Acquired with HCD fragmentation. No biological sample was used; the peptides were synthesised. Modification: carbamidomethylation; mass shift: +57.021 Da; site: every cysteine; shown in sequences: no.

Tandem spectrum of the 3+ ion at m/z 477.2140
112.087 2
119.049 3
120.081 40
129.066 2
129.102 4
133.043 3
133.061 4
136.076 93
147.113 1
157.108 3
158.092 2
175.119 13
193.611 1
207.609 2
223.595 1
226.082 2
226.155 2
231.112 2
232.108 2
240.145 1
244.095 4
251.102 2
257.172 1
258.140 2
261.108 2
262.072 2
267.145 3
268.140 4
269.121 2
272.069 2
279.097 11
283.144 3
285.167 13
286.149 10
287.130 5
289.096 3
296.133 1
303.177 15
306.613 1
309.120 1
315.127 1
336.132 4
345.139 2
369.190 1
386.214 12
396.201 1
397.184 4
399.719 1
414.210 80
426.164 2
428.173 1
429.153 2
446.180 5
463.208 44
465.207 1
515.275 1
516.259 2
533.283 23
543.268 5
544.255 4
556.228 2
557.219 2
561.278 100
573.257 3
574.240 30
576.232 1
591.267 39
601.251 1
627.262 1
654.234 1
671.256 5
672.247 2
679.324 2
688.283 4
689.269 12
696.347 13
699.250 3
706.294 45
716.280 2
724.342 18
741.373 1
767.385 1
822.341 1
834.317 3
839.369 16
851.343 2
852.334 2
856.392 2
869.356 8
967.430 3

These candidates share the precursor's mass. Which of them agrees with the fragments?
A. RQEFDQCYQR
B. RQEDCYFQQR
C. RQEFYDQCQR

Answer: C
Count the b and y ions that match: 7 for A, 9 for B and 14 for C.

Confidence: 0.99
Labelled peaks:
m/z 112.087: Imm-R-17
m/z 120.081: Imm-F
m/z 133.043: Imm-C(cam)
m/z 136.076: Imm-Y
m/z 157.108: y1-18
m/z 158.092: y1-17
m/z 175.119: y1
m/z 207.609: b3^2
m/z 223.595: y3-17^2
m/z 232.108: y3^2
m/z 251.102: int(YD-28)
m/z 257.172: a2
m/z 268.140: b2-17
m/z 279.097: int(YD)
m/z 285.167: b2
m/z 286.149: y2-17
m/z 289.096: int(QC)
m/z 303.177: y2
m/z 345.139: y5-17^2
m/z 386.214: a3
m/z 396.201: b3-18
m/z 397.184: b3-17
m/z 414.210: b3
m/z 426.164: int(FYD)
m/z 446.180: y3-17
m/z 463.208: y3
m/z 533.283: a4
m/z 543.268: b4-18
m/z 544.255: b4-17
m/z 561.278: b4
m/z 573.257: y4-18
m/z 574.240: y4-17
m/z 591.267: y4
m/z 688.283: y5-18
m/z 689.269: y5-17
m/z 696.347: a5
m/z 706.294: y5
m/z 724.342: b5
m/z 822.341: b6-17
m/z 839.369: b6
m/z 851.343: y6-18
m/z 852.334: y6-17
m/z 869.356: y6
m/z 967.430: b7